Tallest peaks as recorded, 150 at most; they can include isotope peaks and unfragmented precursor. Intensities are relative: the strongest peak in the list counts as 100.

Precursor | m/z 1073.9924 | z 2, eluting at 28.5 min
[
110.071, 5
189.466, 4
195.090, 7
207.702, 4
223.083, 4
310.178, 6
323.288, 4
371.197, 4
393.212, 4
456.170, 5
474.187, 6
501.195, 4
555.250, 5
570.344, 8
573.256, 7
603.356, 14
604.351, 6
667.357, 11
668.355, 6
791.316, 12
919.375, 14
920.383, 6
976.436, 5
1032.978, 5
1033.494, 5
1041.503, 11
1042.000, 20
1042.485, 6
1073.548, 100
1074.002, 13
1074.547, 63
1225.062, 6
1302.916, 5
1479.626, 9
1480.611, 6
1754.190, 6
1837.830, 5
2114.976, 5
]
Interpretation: HGHNETDQPSFTQPLM(+15.99)YK via the M+1 peak
Conf.: 90%
Lower-ranked matches: none
Modifications: oxidation on M16
Share of listed intensity explained: 31%
Species: Saccharomyces cerevisiae
Explained peaks:
1042.000 → precursor-CH4SO^2+ iso1
603.356 → y5-CH4SO
919.375 → b8
791.316 → b7
1041.503 → precursor-CH4SO^2+
667.357 → y5
1479.626 → b13
195.090 → b2
310.178 → y2
920.383 → b8 iso1
668.355 → y5 iso1
474.187 → int(ETDQ)
110.071 → imm H

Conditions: Source species: Saccharomyces cerevisiae. Sample details: material: mitochondria; genotype: fmp40 deletion; method: Orbitrap Exploris 480, DDA positive mode. For digestion, trypsin was used. Spectra were acquired by HCD fragmentation.